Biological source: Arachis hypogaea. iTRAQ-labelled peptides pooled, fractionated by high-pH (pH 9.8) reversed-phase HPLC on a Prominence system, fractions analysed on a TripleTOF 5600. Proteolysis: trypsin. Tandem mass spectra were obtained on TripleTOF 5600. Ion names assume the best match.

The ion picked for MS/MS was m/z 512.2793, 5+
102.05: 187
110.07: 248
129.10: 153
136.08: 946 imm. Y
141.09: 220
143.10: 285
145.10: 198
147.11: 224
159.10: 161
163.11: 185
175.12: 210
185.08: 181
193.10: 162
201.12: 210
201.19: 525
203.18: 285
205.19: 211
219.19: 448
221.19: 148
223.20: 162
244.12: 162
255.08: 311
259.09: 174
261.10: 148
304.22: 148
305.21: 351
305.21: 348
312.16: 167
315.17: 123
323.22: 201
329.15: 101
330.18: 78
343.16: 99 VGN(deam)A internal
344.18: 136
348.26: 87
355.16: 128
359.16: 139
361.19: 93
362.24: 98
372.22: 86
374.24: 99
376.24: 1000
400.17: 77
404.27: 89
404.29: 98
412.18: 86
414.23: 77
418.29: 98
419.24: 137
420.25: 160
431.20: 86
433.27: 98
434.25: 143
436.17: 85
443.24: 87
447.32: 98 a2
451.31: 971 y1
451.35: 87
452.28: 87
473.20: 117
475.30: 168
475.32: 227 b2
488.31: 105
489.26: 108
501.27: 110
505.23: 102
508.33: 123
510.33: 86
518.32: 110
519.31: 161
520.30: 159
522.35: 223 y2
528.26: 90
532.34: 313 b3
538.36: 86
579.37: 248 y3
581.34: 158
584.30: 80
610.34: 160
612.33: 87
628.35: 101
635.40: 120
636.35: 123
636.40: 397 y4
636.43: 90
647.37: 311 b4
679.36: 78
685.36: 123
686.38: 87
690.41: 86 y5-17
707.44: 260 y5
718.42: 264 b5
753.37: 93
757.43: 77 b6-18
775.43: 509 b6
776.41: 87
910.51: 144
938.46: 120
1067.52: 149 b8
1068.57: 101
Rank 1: (itraq8)-AVGN(deam)AGYEVGADVSGVVAGGAK(itraq8)
Confidence: confident, 99%
Elemental formula: C97[13C]14H181N29[15N]2O37 | Calculated monoisotopic mass: 2556.3645 Da | Precursor error: -1.7 ppm | Bond coverage: 11 of 21 | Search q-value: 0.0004 | Precursor neutral mass: 2556.360 Da | Order not shown by the fragments: A1-V2, Y7-E8, V9-V17